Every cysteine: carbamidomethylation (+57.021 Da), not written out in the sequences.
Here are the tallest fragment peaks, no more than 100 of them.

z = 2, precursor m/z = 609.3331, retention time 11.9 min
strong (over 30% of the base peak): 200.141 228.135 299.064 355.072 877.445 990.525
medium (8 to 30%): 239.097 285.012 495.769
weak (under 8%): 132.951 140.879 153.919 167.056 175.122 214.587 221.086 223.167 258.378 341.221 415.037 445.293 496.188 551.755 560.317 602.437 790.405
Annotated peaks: 200.141 a2; 877.445 y8; 990.525 y9; 228.135 b2; 495.769 y9^2; 790.405 y7; 445.293 y4; 341.221 b3; 560.317 y5; 175.122 y1
Matches:
- NIISTEDAKAR - 99%
Molecular formula: C50H88N16O19
Calculated mass: 1216.6412 Da
Mass error: +8.6 ppm
Species: Homo sapiens
Observed mass: 1216.652 Da
Residues the ladder does not order: N1-I2, T5-E6, A8-A10

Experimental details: The sample was prepared from Homo sapiens. The digest was prepared with trypsin. Fragmentation by HCD.